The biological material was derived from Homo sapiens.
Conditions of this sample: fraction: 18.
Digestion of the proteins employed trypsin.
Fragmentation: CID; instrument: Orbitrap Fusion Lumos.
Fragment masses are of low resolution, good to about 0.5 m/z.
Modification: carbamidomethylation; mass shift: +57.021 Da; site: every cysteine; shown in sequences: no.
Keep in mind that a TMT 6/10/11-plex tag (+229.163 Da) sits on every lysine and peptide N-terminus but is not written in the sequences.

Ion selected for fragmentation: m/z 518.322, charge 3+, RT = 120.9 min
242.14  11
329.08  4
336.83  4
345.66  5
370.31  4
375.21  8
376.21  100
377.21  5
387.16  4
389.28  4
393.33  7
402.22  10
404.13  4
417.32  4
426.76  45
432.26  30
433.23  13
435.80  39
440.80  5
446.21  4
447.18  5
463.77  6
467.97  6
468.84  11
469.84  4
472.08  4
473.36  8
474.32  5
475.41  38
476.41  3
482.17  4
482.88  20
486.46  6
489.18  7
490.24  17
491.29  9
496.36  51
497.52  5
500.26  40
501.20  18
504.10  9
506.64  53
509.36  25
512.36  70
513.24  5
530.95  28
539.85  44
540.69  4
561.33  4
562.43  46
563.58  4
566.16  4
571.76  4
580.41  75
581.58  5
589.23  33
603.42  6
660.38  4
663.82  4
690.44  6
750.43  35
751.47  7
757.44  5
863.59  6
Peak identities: [(376.21, "y1 +K"), (475.41, "y2 +V"), (562.43, "y3 +S"), (690.44, "y4 +Q"), (402.22, "y5 2+ +L"), (490.24, "b2 +FL"), (603.42, "b3 +L"), (750.43, "b4 +M(ox)"), (863.59, "b5 +L"), (432.26, "b5 2+"), (496.36, "b6 2+ +Q"), (539.85, "b7 2+ +S"), (530.95, "b7-H2O 2+"), (589.23, "y8 2+ or b8 2+"), (512.36, "precursor-H2O 3+"), (476.41, "y2 13C"), (563.58, "y3 13C"), (751.47, "b4 13C")]
Suggested sequence: FLLM(ox)LQSVK
Certainty: near certain
Other contenders: n/a
Molecular formula: C67[13C]8H127N13[15N]2O17S | Calculated monoisotopic mass: 1551.9464 Da | Explained intensity: 50% | Cleavages seen: 7 of 8 | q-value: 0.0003